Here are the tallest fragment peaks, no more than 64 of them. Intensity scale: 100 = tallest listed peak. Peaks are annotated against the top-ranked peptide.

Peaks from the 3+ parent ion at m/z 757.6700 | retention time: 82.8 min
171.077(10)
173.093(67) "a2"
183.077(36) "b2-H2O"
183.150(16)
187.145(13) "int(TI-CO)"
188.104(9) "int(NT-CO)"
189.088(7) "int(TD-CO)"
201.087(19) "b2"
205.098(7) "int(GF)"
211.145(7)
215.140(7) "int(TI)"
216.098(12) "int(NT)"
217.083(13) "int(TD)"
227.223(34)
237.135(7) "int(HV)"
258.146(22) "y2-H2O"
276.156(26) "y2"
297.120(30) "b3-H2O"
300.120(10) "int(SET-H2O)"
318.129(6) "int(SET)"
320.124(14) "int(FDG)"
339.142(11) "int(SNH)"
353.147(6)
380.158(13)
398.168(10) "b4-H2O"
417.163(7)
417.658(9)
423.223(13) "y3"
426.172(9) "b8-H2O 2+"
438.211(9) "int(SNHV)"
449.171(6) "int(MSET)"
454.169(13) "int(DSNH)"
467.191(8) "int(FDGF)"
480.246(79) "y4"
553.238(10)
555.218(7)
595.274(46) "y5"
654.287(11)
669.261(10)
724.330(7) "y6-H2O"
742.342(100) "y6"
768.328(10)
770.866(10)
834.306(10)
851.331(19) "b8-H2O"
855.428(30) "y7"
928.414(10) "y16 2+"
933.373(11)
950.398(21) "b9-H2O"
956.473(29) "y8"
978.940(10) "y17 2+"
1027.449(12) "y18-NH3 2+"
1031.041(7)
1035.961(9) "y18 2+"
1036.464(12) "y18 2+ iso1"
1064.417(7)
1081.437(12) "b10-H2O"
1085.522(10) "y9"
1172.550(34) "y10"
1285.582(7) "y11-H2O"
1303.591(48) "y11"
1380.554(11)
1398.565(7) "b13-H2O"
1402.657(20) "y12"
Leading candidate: EANTDSNHVMSETIFDGFEK (0.99)
Modifications: none; Chemical formula: C96H143N25O37S; Backbone bonds with an ion: 14 of 19; Protein: Transmembrane protein 214 (tmem214, F1QEL0); Location: 35-54; Taxon: Danio rerio; Measured neutral mass: 2269.988 Da

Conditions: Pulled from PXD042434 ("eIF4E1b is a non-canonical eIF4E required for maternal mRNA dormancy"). Sample origin: Danio rerio. The protease here was trypsin. Fragmentation | HCD.